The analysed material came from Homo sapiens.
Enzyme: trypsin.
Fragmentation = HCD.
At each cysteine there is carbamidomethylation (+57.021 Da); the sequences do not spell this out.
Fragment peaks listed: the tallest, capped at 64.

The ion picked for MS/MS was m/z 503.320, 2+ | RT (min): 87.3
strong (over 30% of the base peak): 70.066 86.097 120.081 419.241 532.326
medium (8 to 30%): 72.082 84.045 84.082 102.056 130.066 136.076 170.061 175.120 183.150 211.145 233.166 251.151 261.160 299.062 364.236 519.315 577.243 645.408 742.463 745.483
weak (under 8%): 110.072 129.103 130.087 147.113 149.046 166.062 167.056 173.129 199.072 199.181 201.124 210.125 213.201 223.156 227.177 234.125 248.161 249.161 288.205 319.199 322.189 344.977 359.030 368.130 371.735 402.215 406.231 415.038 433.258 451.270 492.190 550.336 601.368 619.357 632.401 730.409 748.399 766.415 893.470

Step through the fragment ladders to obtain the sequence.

Given a precursor m/z of 503.320 and a charge of 2+, the neutral mass equals 1004.625 Da.

y ladder, read from the C-terminal end, beginning with water plus a proton (19.018):
y1 147.113: +128.095 = K
y2 248.161: +101.048 = T
y3 319.199: +71.038 = A
y4 406.231: +87.032 = S
y5 519.315: +113.084 = L/I
y6 632.401: +113.086 = L/I
y7 745.483: +113.082 = L/I
Taking the last y ion from MH+ leaves 260.15 = a gap that fits F + L/I (order open)

So far the sequence reads <gap 260.15>LLLSATK, with masses in place of the unread parts. L is written for L/I.

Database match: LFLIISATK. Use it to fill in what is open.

Gap 260.15 -> LF (260.152)
The peptide's calculated mass is 1004.627 Da.

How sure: 99%
Identified fragments: 84.082 is K-NH3 immonium, 86.097 is L/I immonium, 120.081 is F immonium, 129.103 is y(1)-H2O, 130.087 is y(1)-NH3, 147.113 is y(1), 233.166 is a(2), 248.161 is y(2), 261.160 is b(2), 319.199 is y(3), 364.236 is y(7)-H2O++, 406.231 is y(4), 519.315 is y(5), 632.401 is y(6), 745.483 is y(7)